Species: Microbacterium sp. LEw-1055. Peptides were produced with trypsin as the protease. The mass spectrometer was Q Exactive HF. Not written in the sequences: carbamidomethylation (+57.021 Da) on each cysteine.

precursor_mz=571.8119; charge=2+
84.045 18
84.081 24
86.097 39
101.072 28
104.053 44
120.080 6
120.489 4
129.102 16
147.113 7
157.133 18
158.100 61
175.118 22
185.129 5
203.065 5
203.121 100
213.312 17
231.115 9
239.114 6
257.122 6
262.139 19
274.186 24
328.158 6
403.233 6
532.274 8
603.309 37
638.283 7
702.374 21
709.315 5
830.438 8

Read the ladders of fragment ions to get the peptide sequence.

Given a precursor m/z of 571.8119 and a charge of 2+, the neutral mass equals 1141.609 Da.

y series, read from the C-terminus, beginning at water plus a proton (19.018):
y1 175.118: +156.100 = R
y2 274.186: +99.068 = V
y3 403.233: +129.047 = E
y4 532.274: +129.041 = E
y5 603.309: +71.035 = A
y6 702.374: +99.065 = V
y7 830.438: +128.064 = Q
MH+ - last y ion: 312.18 = an unresolved gap

The steps fix [312.18]QVAEEVR, where a mass stands for residues that they leave open.

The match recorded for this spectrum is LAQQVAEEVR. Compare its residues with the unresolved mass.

312.18: LAQ, 312.180 by calculation
Its calculated mass is 1141.609 Da, and the precursor gives 1141.609.

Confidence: secure
What each peak is: 84.05 (immonium E-H2O), 86.10 (immonium L/I), 101.07 (immonium Q), 157.13 (a2), 175.12 (y1), 185.13 (b2), 274.19 (y2), 403.23 (y3), 532.27 (y4), 603.31 (y5), 702.37 (y6), 830.44 (y7)